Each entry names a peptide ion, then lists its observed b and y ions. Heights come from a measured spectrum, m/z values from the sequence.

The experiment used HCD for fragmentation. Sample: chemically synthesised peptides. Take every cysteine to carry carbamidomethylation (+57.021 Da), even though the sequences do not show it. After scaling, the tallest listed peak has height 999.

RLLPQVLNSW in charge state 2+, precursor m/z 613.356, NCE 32
205.097 : 579 y1
270.192 : 80 b2
292.129 : 739 y2
304.698 : 190 b5++
354.232 : 140 b6++
383.277 : 839 b3
406.172 : 90 y3
410.774 : 30 b7++
467.795 : 20 b8++
480.329 : 30 b4
511.311 : 140 b9++
519.256 : 30 y4
608.388 : 719 b5
618.325 : 20 y5
707.456 : 999 b6
820.540 : 719 b7
843.436 : 90 y7
934.583 : 609 b8
1021.615 : 300 b9

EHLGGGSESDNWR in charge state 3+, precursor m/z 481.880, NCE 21
175.119 : 50 y1
238.124 : 20 y3++
267.109 : 60 b2
295.638 : 40 y4++
319.648 : 80 b7++
339.154 : 380 y5++
361.198 : 100 y2
380.193 : 60 b3
384.170 : 160 b8++
403.675 : 50 y6++
427.686 : 110 b9++
437.214 : 30 b4
447.191 : 30 y7++
475.241 : 370 y3
485.199 : 50 b10++
494.236 : 30 b5
542.221 : 20 b11++
551.257 : 250 b6
589.265 : 20 y11++
590.268 : 440 y4
638.289 : 320 b7
677.300 : 999 y5
767.332 : 280 b8
806.343 : 80 y6
854.364 : 20 b9
969.391 : 10 b10

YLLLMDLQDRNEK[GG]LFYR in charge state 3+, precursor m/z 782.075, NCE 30
175.119 : 30 y1
277.155 : 569 b2
338.182 : 10 y2
390.239 : 190 b3
485.251 : 20 y3
503.323 : 20 b4
598.335 : 10 y4
620.333 : 110 y8++
677.847 : 30 y9++
741.876 : 60 y10++
798.418 : 240 y11++
840.473 : 20 y5
855.932 : 320 y12++
921.452 : 849 y13++
977.994 : 809 y14++
1034.536 : 999 y15++
1091.078 : 80 y16++

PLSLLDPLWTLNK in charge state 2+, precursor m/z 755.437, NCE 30
211.144 : 519 b2
261.156 : 140 y2
298.176 : 460 b3
374.240 : 80 y3
411.260 : 250 b4
475.287 : 140 y4
524.344 : 160 b5
639.371 : 350 b6
661.367 : 190 y5
871.504 : 999 y7
986.531 : 589 y8
1099.615 : 410 y9
1212.699 : 190 y10
1299.731 : 659 y11

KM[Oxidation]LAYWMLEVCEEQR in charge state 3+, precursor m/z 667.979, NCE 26
175.119 : 90 y1
303.178 : 150 y2
361.150 : 150 y5++
405.204 : 100 b6++
410.685 : 150 y6++
432.220 : 150 y3
460.259 : 50 b4
470.725 : 150 b7++
475.206 : 20 y7++
527.267 : 80 b8++
531.748 : 60 y8++
561.263 : 280 y4
591.788 : 90 b9++
623.322 : 190 b5
721.293 : 999 y5
809.401 : 480 b6
820.362 : 749 y6
940.442 : 659 b7
949.404 : 669 y7
1053.526 : 160 b8
1062.488 : 360 y8
1182.569 : 210 b9
1193.529 : 50 y9
1281.637 : 40 b10

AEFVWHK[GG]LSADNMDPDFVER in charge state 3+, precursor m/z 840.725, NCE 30
175.119 : 70 y1
201.087 : 210 b2
304.162 : 30 y2
348.155 : 220 b3
381.693 : 110 y6++
403.230 : 40 y3
447.224 : 60 b4
550.298 : 180 y4
563.296 : 30 b8++
633.303 : 40 b5
665.325 : 70 y5
756.865 : 20 b12++
762.378 : 999 y6
770.362 : 60 b6
877.405 : 310 y7
879.899 : 30 b14++
944.436 : 60 y15++
1008.445 : 120 y8
1012.500 : 40 b7
1037.476 : 50 y16++
1087.010 : 30 y17++
1122.488 : 60 y9
1125.584 : 60 b8
1237.515 : 50 y10
1308.552 : 40 y11
1395.584 : 40 y12

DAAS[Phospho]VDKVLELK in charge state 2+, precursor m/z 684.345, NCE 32
147.113 : 849 y1
187.071 : 490 b2
258.108 : 160 b3
260.197 : 999 y2
389.239 : 180 y3
502.324 : 280 y4
555.794 : 90 y9++
601.392 : 240 y5
729.487 : 150 y6
844.514 : 629 y7
866.366 : 100 b8
943.582 : 130 y8
1108.492 : 110 b10
1110.581 : 120 y9

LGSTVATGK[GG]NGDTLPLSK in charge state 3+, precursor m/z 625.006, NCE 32
147.113 : 80 y1
171.113 : 270 b2
234.145 : 310 y2
258.145 : 60 b3
347.229 : 70 y3
359.193 : 30 b4
444.282 : 999 y4
458.261 : 20 b5
557.366 : 90 y5
593.825 : 30 y10++
622.336 : 100 y11++
658.413 : 200 y6
672.859 : 100 y12++
708.378 : 120 y13++
757.912 : 60 y14++
773.440 : 90 y7
830.462 : 270 y8
851.952 : 30 y16++
880.463 : 60 y17++
944.505 : 340 y9
1186.643 : 50 y10
1243.664 : 130 y11
1344.712 : 100 y12
1415.749 : 80 y13

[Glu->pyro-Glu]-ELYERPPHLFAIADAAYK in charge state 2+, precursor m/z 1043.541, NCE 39
147.113 : 431 y1
310.176 : 482 y2
381.213 : 189 y3
388.187 : 86 b3
452.250 : 207 y4
517.229 : 34 b4
559.293 : 981 b9++
567.277 : 52 y5
632.827 : 827 b10++
638.314 : 86 y6
668.346 : 999 b11++
673.330 : 551 b5
724.888 : 103 b12++
751.398 : 34 y7
760.406 : 52 b13++
770.383 : 69 b6
817.920 : 344 b14++
822.436 : 34 y8
853.438 : 34 b15++
867.436 : 17 b7
1004.495 : 465 b8
1117.579 : 138 b9
1219.647 : 34 y11
1264.647 : 52 b10
1335.684 : 103 b11
1448.769 : 34 b12
1519.806 : 17 b13
1634.833 : 310 b14
1705.870 : 34 b15